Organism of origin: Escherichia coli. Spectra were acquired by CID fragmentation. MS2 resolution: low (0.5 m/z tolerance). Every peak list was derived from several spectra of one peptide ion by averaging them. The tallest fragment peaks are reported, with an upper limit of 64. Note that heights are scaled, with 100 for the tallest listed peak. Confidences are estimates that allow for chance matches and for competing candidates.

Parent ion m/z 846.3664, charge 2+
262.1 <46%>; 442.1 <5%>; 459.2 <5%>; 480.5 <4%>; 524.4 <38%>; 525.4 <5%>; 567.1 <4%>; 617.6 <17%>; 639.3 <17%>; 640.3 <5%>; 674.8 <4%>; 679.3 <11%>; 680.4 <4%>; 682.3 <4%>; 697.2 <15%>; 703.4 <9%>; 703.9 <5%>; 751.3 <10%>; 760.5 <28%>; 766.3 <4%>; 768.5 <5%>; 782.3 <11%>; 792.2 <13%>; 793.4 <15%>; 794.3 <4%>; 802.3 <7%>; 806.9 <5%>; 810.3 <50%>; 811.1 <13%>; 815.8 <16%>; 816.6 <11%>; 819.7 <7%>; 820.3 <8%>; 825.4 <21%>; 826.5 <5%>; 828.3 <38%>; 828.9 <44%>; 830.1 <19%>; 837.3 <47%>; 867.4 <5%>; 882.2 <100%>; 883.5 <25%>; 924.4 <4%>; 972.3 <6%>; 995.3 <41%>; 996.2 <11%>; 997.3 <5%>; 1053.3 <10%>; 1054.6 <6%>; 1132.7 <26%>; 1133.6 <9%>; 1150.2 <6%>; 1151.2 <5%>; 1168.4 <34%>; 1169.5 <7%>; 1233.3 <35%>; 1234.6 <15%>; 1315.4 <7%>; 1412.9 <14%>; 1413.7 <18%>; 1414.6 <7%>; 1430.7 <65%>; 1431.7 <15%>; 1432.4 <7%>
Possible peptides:
1. ATNGDTHLGGEDFDSR - almost certain
Modifications: none
Monoisotopic mass: 1690.7183 Da
Share of listed intensity explained: 71%
Bonds covered: 13 of 15
From protein: Chaperone protein DnaK (dnaK, P0A6Y8)
Position in protein: 220-235
Protein's organism: Escherichia coli
Ions assigned: y2 (262.1); b5-NH3 (442.1); b5 (459.2); y4 (524.4); y4 13C (525.4); y11^2+ (617.6); y5 (639.3); y5 13C (640.3); y12^2+ (674.8); b7-H2O (679.3); b7 (697.2); y13^2+ (703.4); y6-NH3 or y14-H2O^2+ (751.3); y14^2+ (760.5); y6 (768.5); a8 (782.3); b8-H2O (792.2); b8-NH3 (793.4); b8-NH3 13C (794.3); b8 (810.3); y7 (825.4); y7 13C (826.5); prec-H2O^2+ (837.3); b9 (867.4); y8 (882.2); b10 (924.4); y9 (995.3); y9 13C (996.2); b11 (1053.3); y10 (1132.7); y10 13C (1133.6); b12 (1168.4); b12 13C (1169.5); y11 (1233.3); b13 (1315.4); b14 (1430.7); b14 13C (1431.7)